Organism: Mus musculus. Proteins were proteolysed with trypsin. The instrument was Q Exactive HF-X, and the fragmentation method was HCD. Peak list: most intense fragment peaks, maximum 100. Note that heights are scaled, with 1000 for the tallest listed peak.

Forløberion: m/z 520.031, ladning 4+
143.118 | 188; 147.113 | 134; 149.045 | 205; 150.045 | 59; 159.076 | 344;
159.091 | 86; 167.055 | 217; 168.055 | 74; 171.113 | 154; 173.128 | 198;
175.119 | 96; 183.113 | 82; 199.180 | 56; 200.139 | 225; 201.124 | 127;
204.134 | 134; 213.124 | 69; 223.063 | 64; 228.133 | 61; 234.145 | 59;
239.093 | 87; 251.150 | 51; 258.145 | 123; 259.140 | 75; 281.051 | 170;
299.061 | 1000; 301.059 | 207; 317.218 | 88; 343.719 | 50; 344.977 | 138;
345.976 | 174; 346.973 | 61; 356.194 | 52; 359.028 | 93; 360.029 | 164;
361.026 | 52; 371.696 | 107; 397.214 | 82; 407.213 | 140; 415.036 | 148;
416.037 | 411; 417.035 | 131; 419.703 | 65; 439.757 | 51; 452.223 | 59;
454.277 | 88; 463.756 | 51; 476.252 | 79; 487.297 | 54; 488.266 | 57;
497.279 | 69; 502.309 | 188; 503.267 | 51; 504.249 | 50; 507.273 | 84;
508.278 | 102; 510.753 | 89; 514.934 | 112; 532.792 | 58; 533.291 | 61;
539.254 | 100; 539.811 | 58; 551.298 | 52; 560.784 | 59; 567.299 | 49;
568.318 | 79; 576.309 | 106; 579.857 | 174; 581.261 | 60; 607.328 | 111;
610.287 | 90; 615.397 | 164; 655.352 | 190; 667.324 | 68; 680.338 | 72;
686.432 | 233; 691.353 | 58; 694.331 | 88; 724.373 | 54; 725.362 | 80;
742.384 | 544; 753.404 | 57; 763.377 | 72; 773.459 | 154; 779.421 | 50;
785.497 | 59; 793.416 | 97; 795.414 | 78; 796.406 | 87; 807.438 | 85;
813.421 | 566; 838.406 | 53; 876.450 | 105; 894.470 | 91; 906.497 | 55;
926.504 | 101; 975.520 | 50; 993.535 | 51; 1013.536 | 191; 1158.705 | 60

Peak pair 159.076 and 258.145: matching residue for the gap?
The gap equals 99.069 and corresponds to valine (V), which has a residue mass of 99.068.

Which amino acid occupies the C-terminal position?
Lysine (K).

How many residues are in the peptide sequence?
20 residues.

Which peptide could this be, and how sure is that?
1. SAVADKHELLSLASSNHLGK 99%

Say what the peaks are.
y(1) = 147.113, y(2) = 204.134, y(3) = 317.218, y(4) = 454.277, y(5) = 568.318, y(6) = 655.352, y(7) = 742.384, y(7)^2 = 371.696, y(8) = 813.421, y(8)^2 = 407.213, y(9) = 926.504, y(9)^2 = 463.756, y(10) = 1013.536, y(10)^2 = 507.273, y(14)^2 = 753.404, y(17)^3 = 607.328, b(2) = 159.076, b(3) = 258.145, b(8) = 838.406, b(8)^2 = 419.703, b(9)^2 = 476.252, b(10)^2 = 532.792, b(11)^2 = 576.309, y(5)-17 = 551.298, y(7)-18 = 724.373, y(7)-17 = 725.362, y(8)-18 = 795.414, b(7)-18 = 691.353, b(11)-18^2 = 567.299, internal ADKH = 452.223, b(10)^2 iso1 = 533.291

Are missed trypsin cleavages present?
The peptide has 1, after K6.